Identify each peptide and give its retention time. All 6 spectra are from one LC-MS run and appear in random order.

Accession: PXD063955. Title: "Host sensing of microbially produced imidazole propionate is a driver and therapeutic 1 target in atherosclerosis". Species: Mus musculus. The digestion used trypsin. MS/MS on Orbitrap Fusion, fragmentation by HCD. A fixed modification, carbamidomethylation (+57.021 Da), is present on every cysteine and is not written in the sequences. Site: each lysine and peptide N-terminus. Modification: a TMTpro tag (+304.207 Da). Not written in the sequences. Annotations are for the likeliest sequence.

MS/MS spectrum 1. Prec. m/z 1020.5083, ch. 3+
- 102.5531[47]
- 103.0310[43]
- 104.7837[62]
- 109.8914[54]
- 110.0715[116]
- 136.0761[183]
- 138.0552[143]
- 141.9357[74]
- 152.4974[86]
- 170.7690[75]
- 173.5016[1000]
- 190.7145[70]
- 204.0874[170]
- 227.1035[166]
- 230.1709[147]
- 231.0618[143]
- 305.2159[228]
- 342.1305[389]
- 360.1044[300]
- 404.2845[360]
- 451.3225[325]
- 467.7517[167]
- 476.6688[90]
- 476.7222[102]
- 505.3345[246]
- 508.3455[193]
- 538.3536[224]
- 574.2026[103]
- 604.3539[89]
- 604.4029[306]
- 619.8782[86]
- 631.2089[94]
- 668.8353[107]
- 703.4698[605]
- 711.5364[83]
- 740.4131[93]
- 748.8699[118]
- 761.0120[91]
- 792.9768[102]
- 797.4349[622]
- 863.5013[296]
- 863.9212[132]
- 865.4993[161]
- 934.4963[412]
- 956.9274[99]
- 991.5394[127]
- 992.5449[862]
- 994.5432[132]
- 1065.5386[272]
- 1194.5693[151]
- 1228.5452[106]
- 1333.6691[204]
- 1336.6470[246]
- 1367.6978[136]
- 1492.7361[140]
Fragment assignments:
451.3225 y1
538.3536 y2
740.4131 y4
797.4349 y5
934.4963 y6
467.7517 y6^2+
1065.5386 y7
1194.5693 y8
1336.6470 y10
668.8353 y10^2+
1492.7361 y12
863.9212 y14^2+
404.2845 b1
505.3345 b2
604.4029 b3
703.4698 b4
863.5013 b5
992.5449 b6
1333.6691 b9
227.1035 internal EP
342.1305 internal PED
110.0715 Imm-H
136.0761 Imm-Y
305.2159 cleaved tag
Likeliest peptide: VTVVCEPEDYAGVAAEMHGSDSK, 0.99
Eluted at 178.3 min

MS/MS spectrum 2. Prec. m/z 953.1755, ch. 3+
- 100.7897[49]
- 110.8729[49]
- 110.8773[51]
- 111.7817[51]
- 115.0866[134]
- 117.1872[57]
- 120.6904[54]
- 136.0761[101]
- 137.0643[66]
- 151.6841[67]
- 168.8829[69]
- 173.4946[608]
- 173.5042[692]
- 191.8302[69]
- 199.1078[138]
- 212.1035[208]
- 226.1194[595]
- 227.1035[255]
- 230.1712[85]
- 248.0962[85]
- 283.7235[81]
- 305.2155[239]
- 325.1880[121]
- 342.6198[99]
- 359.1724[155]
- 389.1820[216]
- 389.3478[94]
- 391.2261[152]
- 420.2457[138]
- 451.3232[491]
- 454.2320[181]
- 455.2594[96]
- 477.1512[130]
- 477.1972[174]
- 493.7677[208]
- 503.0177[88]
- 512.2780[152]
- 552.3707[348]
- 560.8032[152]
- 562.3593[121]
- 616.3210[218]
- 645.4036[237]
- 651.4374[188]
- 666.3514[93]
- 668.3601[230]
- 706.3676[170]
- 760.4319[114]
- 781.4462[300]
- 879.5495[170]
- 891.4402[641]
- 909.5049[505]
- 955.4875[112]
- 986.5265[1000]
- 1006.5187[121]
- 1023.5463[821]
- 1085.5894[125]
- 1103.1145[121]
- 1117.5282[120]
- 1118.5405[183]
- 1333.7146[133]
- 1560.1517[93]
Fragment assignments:
451.3232 y1
645.4036 y3
760.4319 y4
986.5265 y6
493.7677 y6^2+
1085.5894 y7
1333.7146 y9
420.2457 b1
668.3601 b3
781.4462 b4
909.5049 b5
1023.5463 b6
1006.5187 b6-17
389.1820 internal PQY
136.0761 Imm-Y
305.2155 cleaved tag
Likeliest peptide: DTFLQNPQYIFTVPEDGHK, 0.99
Eluted at 256.9 min

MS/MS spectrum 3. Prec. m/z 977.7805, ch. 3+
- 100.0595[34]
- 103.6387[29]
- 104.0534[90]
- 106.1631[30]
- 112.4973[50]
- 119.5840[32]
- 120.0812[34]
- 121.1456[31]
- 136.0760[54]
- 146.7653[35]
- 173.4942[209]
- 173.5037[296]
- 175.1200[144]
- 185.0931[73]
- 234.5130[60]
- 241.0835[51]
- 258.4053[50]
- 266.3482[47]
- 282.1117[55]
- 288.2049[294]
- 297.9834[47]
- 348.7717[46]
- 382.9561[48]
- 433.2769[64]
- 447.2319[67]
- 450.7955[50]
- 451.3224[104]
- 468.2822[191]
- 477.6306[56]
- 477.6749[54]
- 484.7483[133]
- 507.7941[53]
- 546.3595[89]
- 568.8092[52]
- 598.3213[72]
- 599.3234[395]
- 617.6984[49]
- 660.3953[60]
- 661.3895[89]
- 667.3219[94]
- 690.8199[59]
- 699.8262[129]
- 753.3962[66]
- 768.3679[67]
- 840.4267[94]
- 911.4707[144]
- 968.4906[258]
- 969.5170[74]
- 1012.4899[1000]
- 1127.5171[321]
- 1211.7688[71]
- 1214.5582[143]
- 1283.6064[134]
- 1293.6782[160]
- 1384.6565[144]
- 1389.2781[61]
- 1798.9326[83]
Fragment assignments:
175.1200 y1
667.3219 y6
768.3679 y7
1012.4899 y9
1127.5171 y10
1283.6064 y12
1384.6565 y13
468.2822 b1
599.3234 b2
753.3962 b4
840.4267 b5
911.4707 b6
968.4906 b7
1214.5582 b9
104.0534 Imm-M
120.0812 Imm-F
136.0760 Imm-Y
Likeliest peptide: YMPGSAGMDTTMTGVDPFTGNSAYR, 0.99
Eluted at 256.7 min

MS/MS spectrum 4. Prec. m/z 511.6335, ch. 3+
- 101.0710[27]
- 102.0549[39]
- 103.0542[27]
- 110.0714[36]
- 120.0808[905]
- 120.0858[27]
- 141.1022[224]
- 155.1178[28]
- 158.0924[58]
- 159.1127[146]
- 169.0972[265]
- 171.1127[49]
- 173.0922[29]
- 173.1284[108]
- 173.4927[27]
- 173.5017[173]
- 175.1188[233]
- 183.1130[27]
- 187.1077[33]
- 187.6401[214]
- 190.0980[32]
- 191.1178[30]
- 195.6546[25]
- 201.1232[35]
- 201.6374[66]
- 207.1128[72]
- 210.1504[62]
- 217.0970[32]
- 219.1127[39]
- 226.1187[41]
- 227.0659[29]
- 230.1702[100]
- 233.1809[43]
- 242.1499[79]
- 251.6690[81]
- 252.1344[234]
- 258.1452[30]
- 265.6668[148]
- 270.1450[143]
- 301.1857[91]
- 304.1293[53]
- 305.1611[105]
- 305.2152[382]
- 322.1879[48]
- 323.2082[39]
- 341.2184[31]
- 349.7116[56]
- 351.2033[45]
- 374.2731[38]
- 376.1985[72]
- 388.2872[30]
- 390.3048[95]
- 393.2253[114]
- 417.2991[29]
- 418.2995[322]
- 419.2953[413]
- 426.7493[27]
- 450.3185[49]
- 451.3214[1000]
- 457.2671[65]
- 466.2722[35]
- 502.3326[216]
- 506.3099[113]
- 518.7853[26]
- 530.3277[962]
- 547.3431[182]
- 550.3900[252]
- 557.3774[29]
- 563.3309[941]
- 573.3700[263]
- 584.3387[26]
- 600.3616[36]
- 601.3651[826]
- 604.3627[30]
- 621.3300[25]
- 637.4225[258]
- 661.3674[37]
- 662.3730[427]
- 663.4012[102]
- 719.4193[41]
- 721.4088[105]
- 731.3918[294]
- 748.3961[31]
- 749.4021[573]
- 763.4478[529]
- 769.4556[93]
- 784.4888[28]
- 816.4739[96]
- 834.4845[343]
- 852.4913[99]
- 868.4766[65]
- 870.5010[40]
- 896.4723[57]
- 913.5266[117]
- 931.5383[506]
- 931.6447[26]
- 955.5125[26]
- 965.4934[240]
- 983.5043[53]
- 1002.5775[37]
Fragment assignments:
451.3214 y1
550.3900 y2
637.4225 y3
784.4888 y4
418.2995 b1
547.3431 b2
662.3730 b3
749.4021 b4
896.4723 b5
983.5043 b6
731.3918 b4-18
965.4934 b6-18
390.3048 a1
721.4088 a4
868.4766 a5
955.5125 a6
102.0549 Imm-E
120.0808 Imm-F
305.2152 cleaved tag
Likeliest peptide: IEDSFSVK, 0.98
Probably mixed in: PQAPATVGLAFR, 3+, precursor 511.30. Ions: y1 175.1188, y2 322.1879, y3 393.2253, y4 506.3099, b2 530.3277, y5 563.3309, b3 601.3651, y7 763.4478, b5 769.4556, y8 834.4845, b6 870.5010, y9 931.5383, y10 1002.5775
Eluted at 156.4 min

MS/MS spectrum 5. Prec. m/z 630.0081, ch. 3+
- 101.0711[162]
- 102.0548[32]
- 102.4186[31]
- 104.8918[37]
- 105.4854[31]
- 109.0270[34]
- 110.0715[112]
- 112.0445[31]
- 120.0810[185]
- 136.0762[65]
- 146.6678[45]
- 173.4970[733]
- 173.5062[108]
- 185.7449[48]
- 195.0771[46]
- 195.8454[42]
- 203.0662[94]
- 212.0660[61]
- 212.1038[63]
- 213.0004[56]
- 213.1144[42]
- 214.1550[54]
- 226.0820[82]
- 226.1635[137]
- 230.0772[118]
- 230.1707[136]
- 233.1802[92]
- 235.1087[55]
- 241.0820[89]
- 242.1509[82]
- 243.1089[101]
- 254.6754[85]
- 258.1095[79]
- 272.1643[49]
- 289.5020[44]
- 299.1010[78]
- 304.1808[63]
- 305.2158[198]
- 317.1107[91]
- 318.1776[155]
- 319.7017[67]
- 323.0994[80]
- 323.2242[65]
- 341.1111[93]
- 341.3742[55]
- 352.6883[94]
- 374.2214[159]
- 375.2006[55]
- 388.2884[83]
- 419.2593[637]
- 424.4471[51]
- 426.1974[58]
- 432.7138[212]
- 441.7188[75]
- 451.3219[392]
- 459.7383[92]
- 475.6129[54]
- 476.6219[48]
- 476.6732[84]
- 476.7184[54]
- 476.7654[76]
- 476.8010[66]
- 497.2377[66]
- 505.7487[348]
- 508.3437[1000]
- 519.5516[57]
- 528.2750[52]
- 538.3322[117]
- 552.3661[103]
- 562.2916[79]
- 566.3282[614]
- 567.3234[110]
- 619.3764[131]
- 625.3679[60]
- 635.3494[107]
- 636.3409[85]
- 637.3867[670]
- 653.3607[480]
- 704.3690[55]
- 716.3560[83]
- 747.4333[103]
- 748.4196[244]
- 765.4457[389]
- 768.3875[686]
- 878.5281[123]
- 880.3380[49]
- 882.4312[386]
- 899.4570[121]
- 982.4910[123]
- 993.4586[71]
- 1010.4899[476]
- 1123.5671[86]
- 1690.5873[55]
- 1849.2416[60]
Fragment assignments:
451.3219 y1
226.1635 y1^2+
508.3437 y2
254.6754 y2^2+
637.3867 y3
765.4457 y4
878.5281 y5
419.2593 b1
566.3282 b2
653.3607 b3
768.3875 b4
882.4312 b5
1010.4899 b6
1123.5671 b7
619.3764 y3-18
747.4333 y4-18
748.4196 y4-17
374.2214 y4-18^2+
635.3494 b3-18
993.4586 b6-17
538.3322 a2
625.3679 a3
982.4910 a6
203.0662 internal SD
214.1550 internal QL-28
230.0772 internal DN
235.1087 internal FS
242.1509 internal QL
243.1089 internal NQ
258.1095 internal QE
299.1010 internal SDN-18
317.1107 internal SDN
101.0711 Imm-Q
102.0548 Imm-E
120.0810 Imm-F
305.2158 cleaved tag
Likeliest peptide: NFSDNQLQEGK, 0.99
Eluted at 104.7 min

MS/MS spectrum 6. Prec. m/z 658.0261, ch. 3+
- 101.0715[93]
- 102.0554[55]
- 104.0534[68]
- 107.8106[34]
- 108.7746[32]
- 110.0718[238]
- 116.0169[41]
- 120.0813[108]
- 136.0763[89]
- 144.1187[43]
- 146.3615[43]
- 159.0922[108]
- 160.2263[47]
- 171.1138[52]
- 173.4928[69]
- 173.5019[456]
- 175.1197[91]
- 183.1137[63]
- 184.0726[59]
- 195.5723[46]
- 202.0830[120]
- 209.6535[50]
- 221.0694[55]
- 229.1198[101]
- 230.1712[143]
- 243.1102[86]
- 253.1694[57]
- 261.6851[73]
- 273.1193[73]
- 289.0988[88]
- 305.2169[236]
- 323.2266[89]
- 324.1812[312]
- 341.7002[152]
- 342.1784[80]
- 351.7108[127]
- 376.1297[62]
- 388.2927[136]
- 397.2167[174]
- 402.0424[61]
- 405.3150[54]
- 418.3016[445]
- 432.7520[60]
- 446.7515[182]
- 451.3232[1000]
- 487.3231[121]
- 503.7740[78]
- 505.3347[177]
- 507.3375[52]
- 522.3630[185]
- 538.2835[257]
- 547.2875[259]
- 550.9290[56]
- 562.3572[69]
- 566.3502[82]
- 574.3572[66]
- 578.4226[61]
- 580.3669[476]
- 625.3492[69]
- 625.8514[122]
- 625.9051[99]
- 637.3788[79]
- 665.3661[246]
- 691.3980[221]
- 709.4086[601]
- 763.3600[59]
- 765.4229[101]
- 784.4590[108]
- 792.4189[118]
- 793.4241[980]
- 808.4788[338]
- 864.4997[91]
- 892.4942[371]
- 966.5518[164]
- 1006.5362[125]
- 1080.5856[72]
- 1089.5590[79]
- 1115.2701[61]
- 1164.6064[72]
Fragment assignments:
451.3232 y1
580.3669 y2
709.4086 y3
808.4788 y4
966.5518 y6
1080.5856 y7
418.3016 b1
505.3347 b2
665.3661 b3
793.4241 b4
892.4942 b5
1006.5362 b6
1164.6064 b8
562.3572 y2-18
691.3980 y3-18
487.3231 b2-18
864.4997 a5
171.1138 internal AV
184.0726 internal NS-18
202.0830 internal NS
229.1198 internal VE
273.1193 internal NSA
289.0988 internal CQ
342.1784 internal QVN
376.1297 internal SCQ
101.0715 Imm-Q
102.0554 Imm-E
305.2169 cleaved tag
Likeliest peptide: ISCQVNSAVEEK, 0.99
Eluted at 117.4 min